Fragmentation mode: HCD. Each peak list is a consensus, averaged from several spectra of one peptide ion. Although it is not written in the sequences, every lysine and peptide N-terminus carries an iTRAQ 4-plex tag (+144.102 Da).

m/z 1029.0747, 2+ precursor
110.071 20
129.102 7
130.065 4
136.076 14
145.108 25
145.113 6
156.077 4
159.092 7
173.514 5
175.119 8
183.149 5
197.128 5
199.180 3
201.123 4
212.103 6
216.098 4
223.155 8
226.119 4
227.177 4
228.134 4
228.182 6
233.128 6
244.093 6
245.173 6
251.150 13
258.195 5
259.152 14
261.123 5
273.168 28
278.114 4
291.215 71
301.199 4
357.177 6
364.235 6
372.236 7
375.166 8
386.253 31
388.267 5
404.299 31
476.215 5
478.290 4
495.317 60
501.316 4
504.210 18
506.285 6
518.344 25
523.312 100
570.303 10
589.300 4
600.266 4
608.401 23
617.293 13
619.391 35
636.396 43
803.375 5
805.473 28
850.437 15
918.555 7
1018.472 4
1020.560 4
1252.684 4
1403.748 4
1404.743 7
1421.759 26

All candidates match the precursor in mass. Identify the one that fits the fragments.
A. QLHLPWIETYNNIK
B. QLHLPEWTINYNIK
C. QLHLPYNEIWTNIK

Choice C, QLHLPYNEIWTNIK. Matched b and y ions stand at 8 for A, 8 for B and 13 for C.

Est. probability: 99%
Peak labels: imm H (110.071), imm Y (136.076), whole tag (145.108), imm W (159.092), internal-TN (216.098), internal-LH-CO (223.155), internal-NI (228.134), internal-PY-CO (233.128), internal-NE (244.093), a1+ (245.173), internal-LH (251.150), internal-PY (261.123), b1+ (273.168), internal-YN (278.114), y1+ (291.215), internal-NEI (357.177), internal-LHL (364.235), internal-PYN (375.166), b2+ (386.253), y2+ (404.299), a3+ (495.317), y3-NH3+ (501.316), internal-PYNE (504.210), b3-NH3+ (506.285), y3+ (518.344), b3+ (523.312), b8++ (570.303), a4+ (608.401), internal-PYNEI (617.293), y4+ (619.391), b4+ (636.396), internal-PYNEIW (803.375), y5+ (805.473), y6+ (918.555), precursor-NH3++ (1020.560), b9+ (1252.684), y10-H2O+ (1403.748), y10-H2O+ isotope (1404.743), y10+ (1421.759)